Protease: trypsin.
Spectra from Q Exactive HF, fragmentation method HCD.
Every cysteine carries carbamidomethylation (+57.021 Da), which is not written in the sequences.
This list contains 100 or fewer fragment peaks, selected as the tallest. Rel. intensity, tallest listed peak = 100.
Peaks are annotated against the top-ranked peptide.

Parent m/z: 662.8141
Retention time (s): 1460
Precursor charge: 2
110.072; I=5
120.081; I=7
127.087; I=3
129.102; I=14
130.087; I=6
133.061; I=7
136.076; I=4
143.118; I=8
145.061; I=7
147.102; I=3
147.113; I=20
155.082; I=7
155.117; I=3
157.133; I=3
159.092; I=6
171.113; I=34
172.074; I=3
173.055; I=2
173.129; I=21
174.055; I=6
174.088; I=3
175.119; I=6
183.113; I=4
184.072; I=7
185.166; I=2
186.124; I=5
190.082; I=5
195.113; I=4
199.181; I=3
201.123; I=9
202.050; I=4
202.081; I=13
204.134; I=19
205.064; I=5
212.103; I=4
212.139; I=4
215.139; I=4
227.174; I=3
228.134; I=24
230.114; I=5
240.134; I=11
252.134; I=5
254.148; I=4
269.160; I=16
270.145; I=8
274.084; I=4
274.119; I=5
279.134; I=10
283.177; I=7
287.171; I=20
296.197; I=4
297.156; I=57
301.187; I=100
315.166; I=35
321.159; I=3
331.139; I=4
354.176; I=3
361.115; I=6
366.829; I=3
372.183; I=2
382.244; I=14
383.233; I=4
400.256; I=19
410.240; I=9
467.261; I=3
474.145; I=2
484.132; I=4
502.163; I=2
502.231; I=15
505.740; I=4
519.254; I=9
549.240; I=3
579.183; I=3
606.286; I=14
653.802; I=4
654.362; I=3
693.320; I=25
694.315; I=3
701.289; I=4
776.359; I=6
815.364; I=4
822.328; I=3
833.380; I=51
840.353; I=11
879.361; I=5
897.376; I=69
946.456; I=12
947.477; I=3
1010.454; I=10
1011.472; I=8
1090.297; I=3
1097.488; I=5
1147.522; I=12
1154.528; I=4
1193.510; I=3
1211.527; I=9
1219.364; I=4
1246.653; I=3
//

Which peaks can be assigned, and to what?
m/z 147.113: y1+ +K
m/z 204.134: y2+ +G
m/z 301.187: y3+ +P
m/z 519.254: y4+ +W(+31.99)
m/z 606.286: y5+ +S
m/z 693.320: y6+ +S
m/z 840.353: y7+ +M(+15.99)
m/z 897.376: y8+ +G
m/z 1010.454: y9+ +I
m/z 505.740: y9++
m/z 1097.488: y10+ +S
m/z 1154.528: y11+ +G
m/z 1211.527: y12+ +G
m/z 171.113: b2+ +LG
m/z 228.134: b3+ +G
m/z 315.166: b4+ +S
m/z 129.102: y1-H2O+
m/z 130.087: y1-NH3+
m/z 186.124: y2-H2O+
m/z 283.177: y3-H2O+
m/z 502.231: y4-NH3+
m/z 776.359: y7-CH4SO+
m/z 833.380: y8-CH4SO+
m/z 879.361: y8-H2O+
m/z 946.456: y9-CH4SO+
m/z 1193.510: y12-H2O+
m/z 297.156: b4-H2O+
m/z 410.240: b5-H2O+
m/z 467.261: b6-H2O+
m/z 143.118: a2+
m/z 287.171: a4+
m/z 653.802: precursor-H2O++
m/z 127.087: internal PG-CO
m/z 145.061: internal GS
m/z 155.082: internal PG
m/z 173.129: internal SI-CO
m/z 183.113: internal SI-H2O
m/z 184.072: internal GGS-H2O
m/z 201.123: internal SI
m/z 202.081: internal GGS
m/z 205.064: internal GM(+15.99)
m/z 159.092: imm(W)

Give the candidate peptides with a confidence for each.
LGGSIGM(+15.99)SSW(+31.99)PGK, good

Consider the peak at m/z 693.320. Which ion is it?
The identity of the m/z 693.320 peak is y6+: the last 6 residues (SSWPGK), charge 1+.

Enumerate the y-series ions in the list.
y1, y2, y3, y4, y5, y6, y7, y8, y9, y10, y11 and y12.

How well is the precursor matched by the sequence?
Calculated m/z 662.8137 implies an error of +0.6 ppm.